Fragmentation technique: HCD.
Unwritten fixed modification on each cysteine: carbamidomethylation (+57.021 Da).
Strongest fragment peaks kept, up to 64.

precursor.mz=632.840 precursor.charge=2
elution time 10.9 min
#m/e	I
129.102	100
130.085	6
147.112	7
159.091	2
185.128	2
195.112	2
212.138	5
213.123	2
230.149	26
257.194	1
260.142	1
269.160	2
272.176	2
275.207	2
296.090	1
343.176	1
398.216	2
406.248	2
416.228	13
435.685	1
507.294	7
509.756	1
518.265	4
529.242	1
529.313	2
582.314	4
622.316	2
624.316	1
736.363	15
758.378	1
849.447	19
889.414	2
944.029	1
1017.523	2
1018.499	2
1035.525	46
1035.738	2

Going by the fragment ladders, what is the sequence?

Precursor m/z 632.840 at 2+ works out to 1263.665 Da neutral mass.

Here is the y series, read from the C-terminus and starting from water plus a proton (19.018):
y1 147.112: +128.094 = K
y2 275.207: +128.095 = K
y3 406.248: +131.041 = M
y4 507.294: +101.046 = T
y5 622.316: +115.022 = D
y6 736.363: +114.047 = N
y7 849.447: +113.084 = L/I
y8 1035.525: +186.078 = W
MH+ - last y ion: 229.15 = a gap, perhaps K + T

b series from the N-terminal end, starting value H+ (1.007):
b2 230.149: +229.142 = a gap, perhaps K + T
b3 416.228: +186.079 = W
b4 529.313: +113.085 = L/I
b6 758.378: +229.065 = a gap, perhaps D + N

Reading, N- to C-terminus: (229.142 Da)WLNDTMKK (unresolved stretches are given as masses). Mass does not tell L from I, so L stands for either.

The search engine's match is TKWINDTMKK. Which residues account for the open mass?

229.142 Da is TK, whose residues add up to 229.143.
Peptide mass: 1263.665 Da (calculated).

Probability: 0.99
Explained peaks: 147.11 is y1, 275.21 is y2, 406.25 is y3, 507.29 is y4, 622.32 is y5, 736.36 is y6, 849.45 is y7, 1035.53 is y8, 518.27 is y8^2+, 582.31 is y9^2+, 230.15 is b2, 416.23 is b3, 529.31 is b4, 758.38 is b6, 129.10 is y1-H2O, 130.09 is y1-NH3, 257.19 is y2-H2O, 1017.52 is y8-H2O, 1018.50 is y8-NH3, 509.76 is y8-NH3^2+, 212.14 is b2-H2O, 213.12 is b2-NH3, 398.22 is b3-H2O, 260.14 is int. MK, 529.24 is int. WIND, 159.09 is imm W